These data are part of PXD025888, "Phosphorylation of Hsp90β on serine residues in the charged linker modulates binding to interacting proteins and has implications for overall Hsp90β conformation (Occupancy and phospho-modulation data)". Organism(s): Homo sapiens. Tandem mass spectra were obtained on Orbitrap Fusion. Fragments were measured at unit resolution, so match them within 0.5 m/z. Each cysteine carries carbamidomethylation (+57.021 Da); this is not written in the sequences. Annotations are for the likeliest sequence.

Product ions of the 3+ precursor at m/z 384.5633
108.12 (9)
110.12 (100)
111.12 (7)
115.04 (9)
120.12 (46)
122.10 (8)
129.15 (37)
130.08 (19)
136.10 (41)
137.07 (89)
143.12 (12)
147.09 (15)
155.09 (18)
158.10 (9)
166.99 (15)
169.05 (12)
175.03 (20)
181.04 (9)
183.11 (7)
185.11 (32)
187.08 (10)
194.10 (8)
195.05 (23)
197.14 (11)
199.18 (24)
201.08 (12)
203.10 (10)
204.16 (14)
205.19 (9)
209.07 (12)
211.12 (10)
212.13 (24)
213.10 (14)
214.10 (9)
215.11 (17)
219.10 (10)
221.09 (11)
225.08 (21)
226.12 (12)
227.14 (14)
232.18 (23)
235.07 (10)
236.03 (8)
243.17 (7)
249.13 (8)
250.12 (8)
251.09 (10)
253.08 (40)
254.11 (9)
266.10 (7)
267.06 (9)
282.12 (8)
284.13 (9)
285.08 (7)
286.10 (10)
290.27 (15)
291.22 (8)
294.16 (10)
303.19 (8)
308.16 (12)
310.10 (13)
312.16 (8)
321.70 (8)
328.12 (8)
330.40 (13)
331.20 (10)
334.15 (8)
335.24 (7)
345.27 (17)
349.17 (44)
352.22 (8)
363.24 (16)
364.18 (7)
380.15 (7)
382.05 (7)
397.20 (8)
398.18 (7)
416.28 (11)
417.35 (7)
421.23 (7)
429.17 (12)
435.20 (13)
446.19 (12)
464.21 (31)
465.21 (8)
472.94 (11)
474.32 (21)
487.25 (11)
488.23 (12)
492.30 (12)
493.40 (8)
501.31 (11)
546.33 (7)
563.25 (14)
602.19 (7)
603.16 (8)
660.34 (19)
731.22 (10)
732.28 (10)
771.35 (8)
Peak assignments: y1+ (155.09), y2+ (212.13), y3+ (349.17), y4+ (464.21), y5+ (563.25), y5++ (282.12), y6+ (660.34), b3+ (363.24), b4+ (492.30), y1-H2O+ (137.07), y2-H2O+ (194.10), y2-NH3+ (195.05), y4-H2O+ (446.19), y7-H2O+ (771.35), b2-H2O+ (232.18), b4-H2O+ (474.32), imm. H (110.12), y4+ iso1 (465.21)
Leading candidate: K[+8.0142]LLEPVDHGK[+8.0142], 99%
Share of listed intensity explained: 32%
Cleavages seen: 7 of 9
Protein's organism: Homo sapiens
Residues whose order the peaks leave open: K1-L3